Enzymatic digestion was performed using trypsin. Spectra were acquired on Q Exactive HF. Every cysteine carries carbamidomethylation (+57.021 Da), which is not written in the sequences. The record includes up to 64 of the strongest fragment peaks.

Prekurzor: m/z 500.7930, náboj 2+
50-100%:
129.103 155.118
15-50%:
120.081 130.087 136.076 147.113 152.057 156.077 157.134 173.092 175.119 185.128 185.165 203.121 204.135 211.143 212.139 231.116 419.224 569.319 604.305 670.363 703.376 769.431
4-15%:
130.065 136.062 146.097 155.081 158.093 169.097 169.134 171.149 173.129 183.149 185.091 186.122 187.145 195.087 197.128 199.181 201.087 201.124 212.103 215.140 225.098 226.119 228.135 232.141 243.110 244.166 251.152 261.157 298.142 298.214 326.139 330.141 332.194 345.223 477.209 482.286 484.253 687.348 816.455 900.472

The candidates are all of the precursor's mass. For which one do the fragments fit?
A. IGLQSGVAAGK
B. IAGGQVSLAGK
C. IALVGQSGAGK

The answer is C.

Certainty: very high, 99%
Fragment matches: 129.10 [y1-H2O], 185.13 [b2], 604.31 [y7], 157.13 [a2], 147.11 [y1], 130.09 [y1-NH3], 419.22 [y5], 703.38 [y8], 204.14 [y2], 186.12 [y2-H2O], 332.19 [y4], 816.46 [y9], 330.14 [internal GQSG], 298.21 [b3]